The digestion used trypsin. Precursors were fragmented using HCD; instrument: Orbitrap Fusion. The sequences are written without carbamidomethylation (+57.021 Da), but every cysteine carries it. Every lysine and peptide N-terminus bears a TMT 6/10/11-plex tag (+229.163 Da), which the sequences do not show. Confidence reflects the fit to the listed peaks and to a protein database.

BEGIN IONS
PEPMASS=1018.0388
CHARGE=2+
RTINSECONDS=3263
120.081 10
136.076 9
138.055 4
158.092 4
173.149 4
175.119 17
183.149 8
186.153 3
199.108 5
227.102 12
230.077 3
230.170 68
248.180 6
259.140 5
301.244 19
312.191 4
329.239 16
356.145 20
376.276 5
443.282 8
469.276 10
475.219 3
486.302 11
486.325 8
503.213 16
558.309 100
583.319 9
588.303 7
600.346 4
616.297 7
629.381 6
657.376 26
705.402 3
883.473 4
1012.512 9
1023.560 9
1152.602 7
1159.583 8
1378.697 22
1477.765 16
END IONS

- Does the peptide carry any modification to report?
  No modifications to list.

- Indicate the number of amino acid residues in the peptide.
  15 residues in total.

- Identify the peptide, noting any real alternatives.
  1. VNDVPEEFLYNPLTR [0.99]

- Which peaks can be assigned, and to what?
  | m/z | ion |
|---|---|
| 558.309 | b3 |
| 230.170 | whole tag |
| 657.376 | b4 |
| 1378.697 | y11 |
| 356.145 | int. PEE |
| 301.244 | a1 |
| 175.119 | y1 |
| 329.239 | b1 |
| 1477.765 | y12 |
| 503.213 | int. PEEF |
| 227.102 | int. PE |
| 486.302 | y4 |
| 469.276 | y4-NH3 |
| 120.081 | immonium F |
| 1012.512 | b7 |
| 583.319 | y5-NH3 |
| 1023.560 | y8 |
| 136.076 | immonium Y |
| 443.282 | b2 |
| 1159.583 | b8 |
| 1152.602 | y9 |
| 616.297 | int. PEEFL |
| 629.381 | a4 |
| 259.140 | y2-NH3 |
| 199.108 | int. PE-CO |
| 158.092 | y1-NH3 |
| 883.473 | b6 |
| 600.346 | y5 |
| 312.191 | int. PLT |
| 230.077 | int. ND |

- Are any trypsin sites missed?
  The peptide contains none.